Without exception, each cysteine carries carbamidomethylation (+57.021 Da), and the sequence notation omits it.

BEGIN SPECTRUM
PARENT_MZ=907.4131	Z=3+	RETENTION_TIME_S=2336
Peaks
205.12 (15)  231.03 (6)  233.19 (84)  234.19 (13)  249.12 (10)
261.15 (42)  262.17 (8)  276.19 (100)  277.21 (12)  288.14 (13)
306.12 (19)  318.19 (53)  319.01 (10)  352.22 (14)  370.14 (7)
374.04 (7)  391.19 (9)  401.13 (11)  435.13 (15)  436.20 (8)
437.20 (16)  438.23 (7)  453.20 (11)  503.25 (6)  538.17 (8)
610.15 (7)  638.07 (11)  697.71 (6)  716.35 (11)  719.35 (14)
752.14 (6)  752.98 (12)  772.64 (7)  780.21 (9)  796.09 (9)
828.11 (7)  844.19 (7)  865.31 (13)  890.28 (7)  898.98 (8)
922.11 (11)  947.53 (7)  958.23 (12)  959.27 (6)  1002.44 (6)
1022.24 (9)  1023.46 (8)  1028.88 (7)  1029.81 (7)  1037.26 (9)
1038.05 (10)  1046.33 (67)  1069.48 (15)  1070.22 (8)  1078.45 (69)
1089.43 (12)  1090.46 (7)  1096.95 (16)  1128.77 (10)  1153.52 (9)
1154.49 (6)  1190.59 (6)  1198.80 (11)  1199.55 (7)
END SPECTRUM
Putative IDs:
1) IFGFTPTNGMHNIHMNQGNAM[Oxidation]DTR | very likely, 95%
PTMs: oxidation on M21
Calculated mass: 2719.2054 Da
Mass error: +4.4 ppm
Matched intensity: 49%
Backbone bonds with an ion: 13 of 23
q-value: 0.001
Protein: Uncharacterized protein YukJ (yukJ, C0SPB1)
Protein's organism: Bacillus subtilis
Peak identities: 276.19 [y2]; 233.19 [a2]; 1078.45 [y19++]; 318.19 [b3]; 261.15 [b2]; 437.20 [a4]; 719.35 [y19+++]; 752.98 [y20+++]; 716.35 [b13++]; 922.11 [y16++]; 1128.77 [y20++]; 780.21 [y7]; 1153.52 [y10]; 391.19 [y3]; 1022.24 [y9]; 538.17 [y4]; 828.11 [y14++]; 1154.49 [y10 M+1]

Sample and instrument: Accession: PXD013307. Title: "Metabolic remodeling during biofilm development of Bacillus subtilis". Taxonomy: Bacillus subtilis subsp. subtilis NCIB 3610 = ATCC 6051 = DSM 10. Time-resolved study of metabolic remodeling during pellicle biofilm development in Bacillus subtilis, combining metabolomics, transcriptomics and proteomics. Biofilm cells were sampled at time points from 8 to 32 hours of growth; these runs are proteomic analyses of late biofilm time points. Sample conditions: strain: NCIB 3610; material: pellicle biofilm cells; time: 32 h. For digestion, trypsin was used. Ions fragmented via HCD. The fragment scans are low resolution (about ±0.5 m/z).